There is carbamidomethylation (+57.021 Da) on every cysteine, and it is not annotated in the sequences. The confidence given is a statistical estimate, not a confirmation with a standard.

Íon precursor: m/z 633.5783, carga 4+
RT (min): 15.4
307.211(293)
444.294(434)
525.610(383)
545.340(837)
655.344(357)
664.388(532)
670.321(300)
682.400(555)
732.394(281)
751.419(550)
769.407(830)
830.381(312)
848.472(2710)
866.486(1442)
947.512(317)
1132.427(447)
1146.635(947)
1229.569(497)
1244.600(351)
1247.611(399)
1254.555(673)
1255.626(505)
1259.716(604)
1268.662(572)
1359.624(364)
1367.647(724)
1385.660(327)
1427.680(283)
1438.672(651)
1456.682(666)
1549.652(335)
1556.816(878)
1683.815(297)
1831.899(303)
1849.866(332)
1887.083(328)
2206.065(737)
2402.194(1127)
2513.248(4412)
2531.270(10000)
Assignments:
mz,ion
444.294,y4
545.340,y5 +T
682.400,y6 +H
751.419,y7 +S[Dehydrated]
848.472,y8 +P
1146.635,y11 +AQV
1259.716,y12 +L
1556.816,y14 +CH
1385.660,b11
1456.682,b12 +A
1683.815,b14 +QV
1849.866,b16 +PS[Dehydrated]
664.388,y6-H2O
307.211,b3-H2O
1254.555,b10-H2O
1367.647,b11-H2O
1438.672,b12-H2O
1831.899,b16-H2O
2531.270,prec
Possible peptides:
1) KPVDEYKDCHLAQVPS[Dehydrated]HTVVAR (0.40)
2) something unlisted (0.60)

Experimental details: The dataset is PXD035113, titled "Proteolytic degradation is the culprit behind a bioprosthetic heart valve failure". The biological material was derived from Homo sapiens. Protein cleavage by trypsin. What were the spectra measured on? maXis.